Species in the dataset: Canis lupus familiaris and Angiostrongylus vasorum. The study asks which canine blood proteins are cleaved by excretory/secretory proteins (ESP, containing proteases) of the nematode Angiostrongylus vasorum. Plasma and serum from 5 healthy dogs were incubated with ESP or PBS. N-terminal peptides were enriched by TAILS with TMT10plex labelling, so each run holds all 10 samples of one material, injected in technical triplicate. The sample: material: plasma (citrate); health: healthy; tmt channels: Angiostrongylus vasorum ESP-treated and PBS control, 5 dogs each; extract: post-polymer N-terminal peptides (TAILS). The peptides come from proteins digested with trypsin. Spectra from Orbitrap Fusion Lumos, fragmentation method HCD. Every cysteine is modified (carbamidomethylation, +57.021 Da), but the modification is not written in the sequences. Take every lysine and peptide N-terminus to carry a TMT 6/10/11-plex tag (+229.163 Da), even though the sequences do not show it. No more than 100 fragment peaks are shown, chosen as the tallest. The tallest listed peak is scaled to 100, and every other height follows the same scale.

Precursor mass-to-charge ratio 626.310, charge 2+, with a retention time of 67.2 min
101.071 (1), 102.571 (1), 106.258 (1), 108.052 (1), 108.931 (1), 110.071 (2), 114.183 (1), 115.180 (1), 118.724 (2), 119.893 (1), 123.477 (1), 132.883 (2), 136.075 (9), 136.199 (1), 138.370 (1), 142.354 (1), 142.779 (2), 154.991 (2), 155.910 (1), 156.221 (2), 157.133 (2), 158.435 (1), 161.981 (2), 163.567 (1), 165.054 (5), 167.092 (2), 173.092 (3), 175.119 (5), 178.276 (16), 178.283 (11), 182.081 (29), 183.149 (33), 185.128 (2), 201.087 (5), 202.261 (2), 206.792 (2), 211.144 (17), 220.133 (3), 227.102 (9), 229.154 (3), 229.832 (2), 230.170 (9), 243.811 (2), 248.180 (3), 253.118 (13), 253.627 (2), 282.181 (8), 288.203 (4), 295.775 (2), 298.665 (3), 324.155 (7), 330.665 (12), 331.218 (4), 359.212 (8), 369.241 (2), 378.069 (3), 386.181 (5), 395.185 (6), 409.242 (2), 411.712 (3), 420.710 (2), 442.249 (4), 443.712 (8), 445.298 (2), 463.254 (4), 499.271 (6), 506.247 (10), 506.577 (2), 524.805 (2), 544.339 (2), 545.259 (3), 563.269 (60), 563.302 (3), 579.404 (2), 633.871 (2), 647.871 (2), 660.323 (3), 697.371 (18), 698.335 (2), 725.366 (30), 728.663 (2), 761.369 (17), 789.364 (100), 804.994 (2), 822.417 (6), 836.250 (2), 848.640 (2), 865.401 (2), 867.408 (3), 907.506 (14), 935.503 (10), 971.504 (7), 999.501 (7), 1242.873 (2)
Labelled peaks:
m/z 182.08: y1
m/z 253.12: y2
m/z 463.25: y4
m/z 359.21: b1
m/z 506.25: b2
m/z 563.27: b3
m/z 660.32: b4
m/z 789.36: b5
m/z 999.50: b7
m/z 442.25: b2-CH4SO
m/z 499.27: b3-CH4SO
m/z 545.26: b3-H2O
m/z 725.37: b5-CH4SO
m/z 822.42: b6-CH4SO
m/z 935.50: b7-CH4SO
m/z 331.22: a1
m/z 761.37: a5
m/z 971.50: a7
m/z 282.18: int(PLA)
m/z 324.16: int(PEP)
m/z 136.08: imm Y
m/z 230.17: tag ion
Assignment: EM(+15.99)GPEPLAY 0.99
Modifications: oxidation on M2
Molecular formula: C53[13C]4H87N10[15N]O18S
Theoretical neutral mass: 1250.6056 Da
Explained intensity: 56%
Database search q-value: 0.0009
Observed mass: 1250.605 Da
Residues the ladder does not order: P6-L7